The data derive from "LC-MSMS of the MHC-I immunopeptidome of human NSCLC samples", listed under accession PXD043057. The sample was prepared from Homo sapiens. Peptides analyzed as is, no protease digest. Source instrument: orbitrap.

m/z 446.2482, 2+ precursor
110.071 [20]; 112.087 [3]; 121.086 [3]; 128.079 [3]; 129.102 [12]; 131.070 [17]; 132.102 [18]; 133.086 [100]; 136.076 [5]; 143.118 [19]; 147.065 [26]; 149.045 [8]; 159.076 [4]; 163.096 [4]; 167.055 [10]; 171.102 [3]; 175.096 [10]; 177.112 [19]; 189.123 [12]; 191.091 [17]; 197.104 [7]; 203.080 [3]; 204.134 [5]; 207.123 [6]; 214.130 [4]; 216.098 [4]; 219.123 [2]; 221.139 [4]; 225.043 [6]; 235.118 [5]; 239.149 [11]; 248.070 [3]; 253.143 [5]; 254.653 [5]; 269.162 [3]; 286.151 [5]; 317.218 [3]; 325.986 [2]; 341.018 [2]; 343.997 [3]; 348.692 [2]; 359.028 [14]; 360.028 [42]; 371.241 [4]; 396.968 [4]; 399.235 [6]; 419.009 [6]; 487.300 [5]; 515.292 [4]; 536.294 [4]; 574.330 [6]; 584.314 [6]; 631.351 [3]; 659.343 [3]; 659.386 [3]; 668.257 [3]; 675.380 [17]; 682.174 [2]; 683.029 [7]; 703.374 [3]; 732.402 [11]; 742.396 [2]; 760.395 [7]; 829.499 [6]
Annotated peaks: y1 (132.102); y2 (189.123); b2 (214.130); b5 (515.292); b7 (703.374); b8 (760.395); b2-NH3 (197.104); b6-H2O (584.314); a5 (487.300); a7 (675.380); a8 (732.402); R-NH3 immonium (112.087)
Peptide matches:
1. GRISTSTGI [90%]
Modifications: none; Calculated mass: 890.4821 Da; Mass error: -0.3 ppm; Bonds covered: 4 of 8; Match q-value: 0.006; Protein's organism: Homo sapiens; Precursor neutral mass: 890.482 Da; Residues whose order the peaks leave open: G1-R2, I3-T5, S6-T7